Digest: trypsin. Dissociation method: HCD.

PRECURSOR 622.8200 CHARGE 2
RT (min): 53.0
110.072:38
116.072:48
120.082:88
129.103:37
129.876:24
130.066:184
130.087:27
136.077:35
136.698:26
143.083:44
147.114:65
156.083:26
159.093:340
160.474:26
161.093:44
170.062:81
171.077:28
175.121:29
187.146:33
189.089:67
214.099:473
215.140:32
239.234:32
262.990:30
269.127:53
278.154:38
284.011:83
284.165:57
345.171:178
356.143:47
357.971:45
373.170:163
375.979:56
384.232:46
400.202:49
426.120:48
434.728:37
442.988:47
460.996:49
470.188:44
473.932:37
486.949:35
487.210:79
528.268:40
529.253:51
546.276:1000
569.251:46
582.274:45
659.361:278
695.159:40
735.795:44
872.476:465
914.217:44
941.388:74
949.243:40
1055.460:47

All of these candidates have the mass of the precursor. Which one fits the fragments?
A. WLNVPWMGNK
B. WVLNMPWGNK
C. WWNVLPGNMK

It is C, WWNVLPGNMK. Matching the b and y ions to the spectrum gives 1 for A, 1 for B and 7 for C.

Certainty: 99%
Peak labels:
546.276 y5
872.476 y8
159.093 immonium W
659.361 y6
345.171 a2
373.170 b2
487.210 b3
147.114 y1
269.127 internal PGN
529.253 y5-NH3
400.202 internal WNV
569.251 b4-NH3
470.188 b3-NH3
278.154 y2
129.103 y1-H2O
130.087 y1-NH3